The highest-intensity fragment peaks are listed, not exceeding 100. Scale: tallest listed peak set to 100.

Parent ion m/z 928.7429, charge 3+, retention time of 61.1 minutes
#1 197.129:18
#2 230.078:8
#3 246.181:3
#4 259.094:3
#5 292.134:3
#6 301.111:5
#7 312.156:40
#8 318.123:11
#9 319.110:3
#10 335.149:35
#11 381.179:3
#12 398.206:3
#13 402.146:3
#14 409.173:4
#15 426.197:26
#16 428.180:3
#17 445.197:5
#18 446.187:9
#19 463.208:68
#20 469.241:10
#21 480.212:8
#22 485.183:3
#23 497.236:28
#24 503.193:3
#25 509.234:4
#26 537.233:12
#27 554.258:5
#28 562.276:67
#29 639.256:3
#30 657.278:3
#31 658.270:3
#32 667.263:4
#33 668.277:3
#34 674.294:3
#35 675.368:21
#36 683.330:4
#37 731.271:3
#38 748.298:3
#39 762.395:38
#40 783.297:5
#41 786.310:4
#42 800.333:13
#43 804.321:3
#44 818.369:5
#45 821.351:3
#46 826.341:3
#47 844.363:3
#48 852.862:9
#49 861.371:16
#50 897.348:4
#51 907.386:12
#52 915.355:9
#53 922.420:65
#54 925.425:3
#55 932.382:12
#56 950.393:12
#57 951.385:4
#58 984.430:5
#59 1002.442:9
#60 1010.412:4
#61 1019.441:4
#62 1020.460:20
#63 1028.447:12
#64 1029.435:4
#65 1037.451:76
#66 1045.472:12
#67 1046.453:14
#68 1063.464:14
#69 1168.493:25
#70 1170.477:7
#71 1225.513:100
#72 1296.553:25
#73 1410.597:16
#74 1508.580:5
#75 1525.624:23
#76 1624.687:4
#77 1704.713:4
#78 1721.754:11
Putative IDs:
#1 TTC[Carbamidomethyl]GTK[Carbamyl]EEIPVDNAGMDC[Carbamidomethyl]SIVQC[Carbamidomethyl]R, probability 0.90
Chemical formula: C109H182N34O43S4
Calculated mass: 2783.1983 Da
Precursor error: +3.1 ppm
Matched intensity: 80%
Bond coverage: 16 of 23
Protein match: Uncharacterized protein (DPMN_108189, A0A9D4QKP6)
Location: 826-849
Residues whose order the peaks leave open: T1-E7, C23-R24
Ion assignments: internal PV = 197.129; internal DN = 230.078; internal EE = 259.094; internal PVD = 312.156; y_2-17 = 318.123; internal TC[Carbamidomethyl]G = 319.110; y_2 = 335.149; b_4-18 = 402.146; internal PVDN = 426.197; y_3-18 = 445.197; y_3-17 = 446.187; y_3 = 463.208; internal PVDNA = 497.236; b_5-18 = 503.193; internal PVDNAG = 554.258; y_4 = 562.276; b_6-18 = 674.294; y_5 = 675.368; y_6 = 762.395; b_7-17 = 804.321; b_7 = 821.351; y_15-17^2 = 852.862; y_15^2 = 861.371; y_7 = 922.420; b_8-18 = 932.382; b_8 = 950.393; y_8-18 = 1019.441; y_8 = 1037.451; b_9-18 = 1045.472; b_9-17 = 1046.453; b_9 = 1063.464; y_9 = 1168.493; y_10 = 1225.513; y_11 = 1296.553; y_12 = 1410.597; y_13-17 = 1508.580; y_13 = 1525.624; y_14 = 1624.687; y_15-17 = 1704.713; y_15 = 1721.754

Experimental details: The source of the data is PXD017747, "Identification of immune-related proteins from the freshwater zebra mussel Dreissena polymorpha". The sample material stems from Dreissena polymorpha. Proteolytic enzyme: trypsin. Run on Q Exactive HF.